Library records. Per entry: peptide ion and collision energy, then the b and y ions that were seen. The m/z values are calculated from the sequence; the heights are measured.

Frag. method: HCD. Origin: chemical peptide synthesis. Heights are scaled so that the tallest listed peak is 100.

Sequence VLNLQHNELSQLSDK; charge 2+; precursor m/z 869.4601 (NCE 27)
147.113	24 <y1>
213.160	17 <b2>
262.140	21 <y2>
327.203	67 <b3>
349.172	55 <y3>
440.287	25 <b4>
462.256	28 <y4>
474.749	1 <b8^2>
531.291	1 <b9^2>
568.345	16 <b5>
574.807	2 <b10^2>
585.791	15 <y10^2>
590.314	11 <y5>
638.836	8 <b11^2>
649.820	9 <y11^2>
677.346	36 <y6>
695.378	5 <b12^2>
705.404	24 <b6>
706.362	32 <y12^2>
738.894	2 <b13^2>
763.384	100 <y13^2>
790.430	19 <y7>
796.407	5 <b14^2>
819.447	13 <b7>
819.926	34 <y14^2>
919.473	15 <y8>
948.490	17 <b8>
1033.516	49 <y9>
1061.574	28 <b9>
1148.606	9 <b10>
1170.575	86 <y10>
1276.664	17 <b11>
1298.634	33 <y11>
1389.749	24 <b12>
1411.718	13 <y12>
1476.781	7 <b13>
1525.760	9 <y13>
1591.807	13 <b14>

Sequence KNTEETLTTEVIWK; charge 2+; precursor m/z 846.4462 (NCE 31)
147.113	23 <y1>
243.145	15 <b2>
333.192	100 <y2>
344.193	7 <b3>
446.276	27 <y3>
459.232	2 <b8^2>
473.235	7 <b4>
545.345	14 <y4>
574.278	11 <b10^2>
602.278	11 <b5>
610.332	2 <y10^2>
623.812	6 <b11^2>
674.387	8 <y5>
703.326	6 <b6>
773.393	4 <b13^2>
775.435	13 <y6>
816.410	17 <b7>
876.483	24 <y7>
917.457	10 <b8>
989.567	14 <y8>
1018.505	6 <b9>
1090.614	21 <y9>
1147.548	33 <b10>
1219.657	19 <y10>
1246.616	39 <b11>
1348.699	12 <y11>
1359.700	38 <b12>
1449.747	21 <y12>
1545.780	5 <b13>
1563.790	19 <y13>

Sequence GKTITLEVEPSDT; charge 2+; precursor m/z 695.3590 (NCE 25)
120.066	5 <y1>
186.124	4 <b2>
235.092	11 <y2>
287.171	2 <b3>
322.124	3 <y3>
400.255	8 <b4>
419.177	100 <y4>
501.303	5 <b5>
534.800	1 <b10^2>
548.220	15 <y5>
614.387	16 <b6>
635.830	8 <b12^2>
647.288	3 <y6>
743.430	9 <b7>
776.331	8 <y7>
842.498	20 <b8>
889.415	3 <y8>
971.541	56 <b9>
990.463	3 <y9>
1155.626	7 <b11>
1270.652	4 <b12>

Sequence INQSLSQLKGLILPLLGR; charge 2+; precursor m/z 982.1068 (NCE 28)
175.119	13 <y1>
232.140	17 <y2>
356.193	13 <b3>
443.225	13 <b4>
555.361	74 <y5>
556.309	13 <b5>
668.445	39 <y6>
760.998	9 <y14^2>
771.400	17 <b7>
781.529	22 <y7>
804.514	30 <y15^2>
868.543	22 <y16^2>
884.484	22 <b8>
894.614	17 <y8>
925.565	30 <y17^2>
951.635	100 <y9>
1079.730	70 <y10>
1182.684	22 <b11>
1192.814	30 <y11>
1320.873	30 <y12>
1407.905	48 <y13>
1408.852	35 <b13>

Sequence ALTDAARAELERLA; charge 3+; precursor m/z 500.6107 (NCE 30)
185.128	11 <b2>
203.139	1 <y2>
286.176	1 <b3>
359.240	1 <y3>
479.277	1 <y8^2>
488.283	1 <y4>
514.796	5 <y9^2>
550.315	23 <y10^2>
601.367	2 <y5>
607.828	23 <y11^2>
649.347	3 <b12^2>
658.352	100 <y12^2>
699.378	1 <b7>
705.889	2 <b13^2>
714.894	4 <y13^2>
801.446	1 <y7>

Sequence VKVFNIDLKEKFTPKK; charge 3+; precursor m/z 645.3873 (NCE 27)
147.113	22 <y1>
228.171	56 <b2>
327.239	18 <b3>
372.261	18 <y3>
473.308	4 <y4>
503.308	2 <y8^2>
559.850	33 <y9^2>
617.364	9 <y10^2>
620.377	7 <y5>
657.893	4 <b11^2>
673.906	4 <y11^2>
730.927	13 <y12^2>
731.427	20 <b12^2>
748.472	7 <y6>
781.951	7 <b13^2>
804.461	44 <y13^2>
816.461	13 <b7>
853.996	100 <y14^2>
877.514	9 <y7>
894.525	9 <b15^2>
918.043	7 <y15^2>
929.545	2 <b8>
1005.609	4 <y8>
1233.720	2 <y10>

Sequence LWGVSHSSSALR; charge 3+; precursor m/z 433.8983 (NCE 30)
175.119	30 <y1>
300.171	12 <b2>
359.240	2 <y3>
379.201	39 <y7^2>
422.717	56 <y8^2>
446.272	6 <y4>
472.251	16 <y9^2>
500.762	96 <y10^2>
533.304	32 <y5>
593.802	51 <y11^2>
620.336	100 <y6>
757.395	30 <y7>
844.427	34 <y8>
1000.517	3 <y10>

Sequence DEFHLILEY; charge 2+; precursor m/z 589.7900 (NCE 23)
182.081	76 <y1>
245.077	3 <b2>
311.124	14 <y2>
378.190	1 <b6^2>
424.208	11 <y3>
434.732	5 <b7^2>
499.253	18 <b8^2>
529.204	4 <b4>
642.288	13 <b5>
755.372	49 <b6>
868.456	59 <b7>
934.503	3 <y7>
997.499	100 <b8>